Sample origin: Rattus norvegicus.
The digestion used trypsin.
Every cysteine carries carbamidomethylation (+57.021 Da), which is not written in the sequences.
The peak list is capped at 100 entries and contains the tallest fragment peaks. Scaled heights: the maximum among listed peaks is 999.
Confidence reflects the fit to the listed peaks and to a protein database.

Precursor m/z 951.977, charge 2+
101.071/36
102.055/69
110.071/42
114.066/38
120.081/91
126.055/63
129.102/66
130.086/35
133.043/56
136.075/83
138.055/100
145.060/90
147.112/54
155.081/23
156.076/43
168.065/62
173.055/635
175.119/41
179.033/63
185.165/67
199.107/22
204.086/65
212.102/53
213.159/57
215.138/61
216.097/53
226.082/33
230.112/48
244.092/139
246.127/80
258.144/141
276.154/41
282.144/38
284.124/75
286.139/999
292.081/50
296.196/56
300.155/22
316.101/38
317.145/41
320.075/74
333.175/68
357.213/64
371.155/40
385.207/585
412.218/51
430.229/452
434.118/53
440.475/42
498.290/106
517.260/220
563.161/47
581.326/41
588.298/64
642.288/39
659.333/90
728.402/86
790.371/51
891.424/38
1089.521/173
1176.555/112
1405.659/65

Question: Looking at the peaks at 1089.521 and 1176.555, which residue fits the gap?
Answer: A residue mass of 87.032, that of serine (S), matches the observed gap of 87.034.

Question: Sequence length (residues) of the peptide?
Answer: The peptide is 18 residues long.

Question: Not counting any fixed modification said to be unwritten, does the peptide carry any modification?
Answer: Yes. To report: carbamylation on the N-terminus.

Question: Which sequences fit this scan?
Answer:
- [Carbamyl]-EIVLTQSPTTMAASPGEK 90%

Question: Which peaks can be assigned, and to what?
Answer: 286.139 -> b2, 173.055 -> b1, 385.207 -> b3, 430.229 -> y4, 517.260 -> y5, 1089.521 -> y11, 258.144 -> a2, 1176.555 -> y12, 498.290 -> b4, 659.333 -> y7, 145.060 -> a1, 284.124 -> int. PGE, 102.055 -> immonium E, 333.175 -> y3, 185.165 -> int. IV-CO, 129.102 -> y1-H2O, 1405.659 -> y14, 588.298 -> y6, 357.213 -> a3, 215.138 -> int. LT, 213.159 -> int. IV, 147.112 -> y1, 212.102 -> int. TQ-H2O, 216.097 -> int. QS, 412.218 -> y4-H2O, 790.371 -> y8, 230.112 -> int. TQ, 581.326 -> b5-H2O, 276.154 -> y2, 317.145 -> int. TQS, 371.155 -> int. SPGE, 891.424 -> y9, 282.144 -> int. PTT-H2O, 101.071 -> immonium Q, 130.086 -> y1-NH3, 155.081 -> int. PG, 199.107 -> int. PT, 300.155 -> int. PTT

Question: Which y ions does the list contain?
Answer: y1, y2, y3, y4, y5, y6, y7, y8, y9, y11, y12 and y14.